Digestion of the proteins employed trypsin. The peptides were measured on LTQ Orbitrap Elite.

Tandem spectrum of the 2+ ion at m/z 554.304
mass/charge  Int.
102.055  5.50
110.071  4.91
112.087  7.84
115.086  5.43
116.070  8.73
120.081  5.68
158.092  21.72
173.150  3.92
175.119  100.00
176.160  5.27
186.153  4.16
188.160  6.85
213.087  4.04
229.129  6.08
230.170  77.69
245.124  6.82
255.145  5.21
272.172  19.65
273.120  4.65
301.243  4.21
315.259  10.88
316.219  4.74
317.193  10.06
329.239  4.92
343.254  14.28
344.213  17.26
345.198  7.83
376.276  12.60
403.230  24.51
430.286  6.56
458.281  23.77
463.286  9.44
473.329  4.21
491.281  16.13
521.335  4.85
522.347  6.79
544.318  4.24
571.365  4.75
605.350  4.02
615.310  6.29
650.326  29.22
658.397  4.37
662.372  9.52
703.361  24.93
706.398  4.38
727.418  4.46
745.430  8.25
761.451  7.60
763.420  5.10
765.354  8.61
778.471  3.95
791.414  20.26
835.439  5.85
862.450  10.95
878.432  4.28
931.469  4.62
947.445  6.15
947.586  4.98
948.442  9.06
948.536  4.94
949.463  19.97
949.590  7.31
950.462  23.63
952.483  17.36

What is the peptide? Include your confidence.
[TMT6plex]-IDFGEAAR
Confidence: 99%
Also possible: nothing close

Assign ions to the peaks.
y1 = 175.119 | tag ion = 230.170 | y6 = 650.326 | b2 = 458.281 | y1-NH3 = 158.092 | b5 = 791.414 | b1 = 343.254 | b6 = 862.450 | a1 = 315.259 | y3 = 317.193 | b4 = 662.372 | y7 = 765.354 | immonium R-NH3 = 112.087 | a2 = 430.286 | y2-NH3 = 229.129 | immonium F = 120.081 | immonium E = 102.055 | a5 = 763.420 | b3 = 605.350